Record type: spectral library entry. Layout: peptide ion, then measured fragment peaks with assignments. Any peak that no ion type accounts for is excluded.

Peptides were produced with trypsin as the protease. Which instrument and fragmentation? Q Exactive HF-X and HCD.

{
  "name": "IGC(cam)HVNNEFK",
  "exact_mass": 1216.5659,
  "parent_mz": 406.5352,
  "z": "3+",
  "msms": {"102.057": [16, "imm. E"], "110.073": [43, "imm. H"], "120.083": [44, "imm. F"], "129.104": [57, "y1-H2O"], "130.088": [29, "y1-NH3"], "147.115": [62, "y1"], "171.116": [10, "b2"], "294.185": [54, "y2"], "355.124": [43, "internal-GC(cam)H"], "444.228": [71, "y7^2+"], "454.194": [18, "b8-NH3^2+"], "515.733": [7, "y8-NH3^2+"], "524.246": [16, "y8^2+"], "537.274": [12, "y4"], "544.248": [10, "y9-NH3^2+"], "552.756": [100, "y9^2+"], "651.318": [40, "y5"], "750.388": [41, "y6"], "887.449": [28, "y7"]}
}
ID confidence: almost certain

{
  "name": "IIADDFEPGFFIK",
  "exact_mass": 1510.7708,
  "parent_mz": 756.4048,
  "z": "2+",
  "msms": {"120.083": [20, "imm. F"], "129.104": [6, "y1-H2O"], "130.088": [5, "y1-NH3"], "147.115": [11, "y1"], "157.135": [4, "internal-IA-CO"], "159.079": [3, "internal-AD-CO"], "185.131": [3, "internal-IA"], "187.074": [4, "internal-AD"], "199.183": [100, "a2"], "227.179": [48, "b2"], "260.200": [5, "y2"], "298.217": [7, "b3"], "300.160": [4, "internal-IAD"], "302.102": [12, "internal-ADD"], "407.271": [8, "y3"], "415.188": [4, "internal-IADD"], "708.419": [52, "y6"], "819.444": [5, "y7-H2O"], "837.461": [8, "y7"], "984.529": [8, "y8"], "1099.560": [8, "y9"], "1214.588": [14, "y10"], "1285.628": [46, "y11"]}
}
ID confidence: almost certain